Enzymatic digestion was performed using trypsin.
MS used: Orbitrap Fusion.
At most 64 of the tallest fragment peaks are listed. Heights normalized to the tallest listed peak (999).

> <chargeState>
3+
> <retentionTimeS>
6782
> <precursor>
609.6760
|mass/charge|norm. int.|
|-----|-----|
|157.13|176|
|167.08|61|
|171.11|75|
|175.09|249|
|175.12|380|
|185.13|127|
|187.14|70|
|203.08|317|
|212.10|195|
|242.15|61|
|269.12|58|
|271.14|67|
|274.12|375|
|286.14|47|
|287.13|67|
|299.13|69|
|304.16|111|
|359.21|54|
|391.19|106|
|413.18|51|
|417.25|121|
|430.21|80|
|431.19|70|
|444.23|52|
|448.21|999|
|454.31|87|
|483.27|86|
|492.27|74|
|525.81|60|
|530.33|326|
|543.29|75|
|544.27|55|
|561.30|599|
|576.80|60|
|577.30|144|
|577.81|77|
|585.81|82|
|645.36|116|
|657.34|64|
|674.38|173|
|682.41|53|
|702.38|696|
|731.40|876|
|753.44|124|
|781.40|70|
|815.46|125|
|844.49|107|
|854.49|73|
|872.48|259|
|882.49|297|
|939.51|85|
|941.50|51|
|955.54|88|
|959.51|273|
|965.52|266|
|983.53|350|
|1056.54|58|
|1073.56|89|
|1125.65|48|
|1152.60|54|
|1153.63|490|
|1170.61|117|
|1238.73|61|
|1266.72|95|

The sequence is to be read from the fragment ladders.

Given a precursor m/z of 609.6760 and a charge of 3+, the neutral mass equals 1826.006 Da.

Series: y; read from: C-terminus; start: water plus a proton (19.018):
y1 175.12: +156.10 = R
y2 304.16: +129.04 = E
y3 391.19: +87.03 = S
y4 448.21: +57.02 = G
y5 561.30: +113.09 = L/I
y6 674.38: +113.08 = L/I
y7 731.40: +57.02 = G
y8 844.49: +113.09 = L/I
Mass difference, last y ion to MH+: 982.52 = an open gap

We read the b series from the N-terminus, starting from a proton (1.007):
b2 185.13: +184.12 = tentatively A + L/I, order unknown
b4 454.31: +269.18 = tentatively L/I + R, order unknown
b6 682.41: +228.10 = tentatively D + L/I, or E + V, or M + P, or N + N, order unknown
b7 753.44: +71.03 = A
b8 882.49: +129.05 = E
b9 983.53: +101.04 = T
b11 1153.63: +170.10 = tentatively A + V, or G + L/I, order unknown
b12 1266.72: +113.09 = L/I

From these steps alone: <gap 184.12><gap 269.18><gap 228.10>AETLGLLGSER. L = Leu or Ile.

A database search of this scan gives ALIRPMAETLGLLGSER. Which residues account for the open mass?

184.12: AL, 184.121 by calculation
269.18: IR, 269.185 by calculation
228.10: PM, 228.093 by calculation
Its calculated mass is 1826.008 Da, and the precursor gives 1826.006.

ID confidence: 0.99
Matched peaks: 175.12 y(1) +R | 304.16 y(2) +E | 391.19 y(3) +S | 448.21 y(4) +G | 561.30 y(5) +L | 674.38 y(6) +L | 731.40 y(7) +G | 844.49 y(8) +L | 185.13 b(2) +AL | 454.31 b(4) +IR | 682.41 b(6) +PM | 753.44 b(7) +A | 882.49 b(8) +E | 983.53 b(9) +T | 492.27 b(9)++ | 1153.63 b(11) +LG | 1266.72 b(12) +L | 287.13 y(2)-NH3 | 430.21 y(4)-H2O | 431.19 y(4)-NH3 | 543.29 y(5)-H2O | 544.27 y(5)-NH3 | 965.52 b(9)-H2O | 483.27 b(9)-H2O++ | 157.13 a(2) | 854.49 a(8) | 955.54 a(9) | 1125.65 a(11) | 1238.73 a(12) | 171.11 internal-LG
Further peaks fit a co-eluting peptide: MAALGVNPNSGLGDLLER/3 at m/z 609.65, with 203.08 b(2) | 274.12 b(3) | 417.25 y(3) | 444.23 b(5) | 530.33 y(4) | 645.36 y(5) | 657.34 b(7) | 702.38 y(6) | 815.46 y(7) | 872.48 y(8) | 959.51 y(9) | 1073.56 y(10) | 1170.61 y(11)